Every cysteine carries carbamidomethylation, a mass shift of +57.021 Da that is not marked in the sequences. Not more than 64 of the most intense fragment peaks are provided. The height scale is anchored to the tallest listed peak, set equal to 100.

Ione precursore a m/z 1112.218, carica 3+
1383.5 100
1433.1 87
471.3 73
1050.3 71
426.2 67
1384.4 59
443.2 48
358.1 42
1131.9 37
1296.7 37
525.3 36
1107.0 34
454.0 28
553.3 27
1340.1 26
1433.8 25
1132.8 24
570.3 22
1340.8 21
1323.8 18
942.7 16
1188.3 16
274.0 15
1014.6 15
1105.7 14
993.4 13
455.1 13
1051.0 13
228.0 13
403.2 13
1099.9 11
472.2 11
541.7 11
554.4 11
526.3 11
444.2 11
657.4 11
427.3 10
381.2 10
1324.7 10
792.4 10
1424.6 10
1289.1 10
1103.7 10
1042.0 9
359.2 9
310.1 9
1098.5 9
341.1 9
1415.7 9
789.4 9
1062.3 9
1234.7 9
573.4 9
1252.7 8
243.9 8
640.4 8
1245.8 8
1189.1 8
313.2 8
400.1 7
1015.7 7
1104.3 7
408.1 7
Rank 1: AGDNIVSSTDLYGGTWNLFAHTLAEQGIEVR - secure, 99%
Mods: none | Calculated mass: 3333.6266 Da | Intensity explained: 56% | Bonds covered: 14 of 30
Marked peaks:
1383.5 100 = y25²⁺
1433.1 87 = y26²⁺
471.3 73 = b5
1050.3 71 = y19²⁺
426.2 67 = ?
1384.4 59 = ?
443.2 48 = a5
358.1 42 = b4
1131.9 37 = y20²⁺
1296.7 37 = ?
525.3 36 = ?
1107.0 34 = ?
454.0 28 = ?
553.3 27 = b6-NH3
1340.1 26 = y24²⁺
1433.8 25 = ?
1132.8 24 = ?
570.3 22 = b6
1340.8 21 = ?
1323.8 18 = y12
942.7 16 = y16²⁺
1188.3 16 = y21²⁺
274.0 15 = ?
1014.6 15 = y9
1105.7 14 = ?
993.4 13 = y17²⁺ or y27³⁺
455.1 13 = ?
1051.0 13 = ?
228.0 13 = ?
403.2 13 = y3
1099.9 11 = ?
472.2 11 = b5 M+1
541.7 11 = ?
554.4 11 = b6-NH3 M+1
526.3 11 = ?
444.2 11 = ?
657.4 11 = b7
427.3 10 = ?
381.2 10 = ?
1324.7 10 = y12 M+1
792.4 10 = ?
1424.6 10 = ?
1289.1 10 = ?
1103.7 10 = ?
1042.0 9 = b20²⁺
359.2 9 = b4 M+1
310.1 9 = ?
1098.5 9 = y10-NH3
341.1 9 = b4-NH3
1415.7 9 = ?
789.4 9 = ?
1062.3 9 = ?
1234.7 9 = y11-H2O
573.4 9 = y5
1252.7 8 = y11
243.9 8 = ?
640.4 8 = b7-NH3
1245.8 8 = y22²⁺
1189.1 8 = ?
313.2 8 = ?
400.1 7 = ?
1015.7 7 = y9 M+1
1104.3 7 = ?
408.1 7 = ?

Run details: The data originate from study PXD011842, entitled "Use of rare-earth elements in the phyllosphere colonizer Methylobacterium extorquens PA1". The sample originates from Methylorubrum extorquens PA1. Experimental condition: strain: PA1; material: bacterial cells; setting: in planta (Arabidopsis thaliana phyllosphere). Enzyme used for proteolysis: trypsin. Tandem mass spectra were obtained on Orbitrap Fusion by means of HCD fragmentation. Fragment m/z values are accurate only to about 0.5.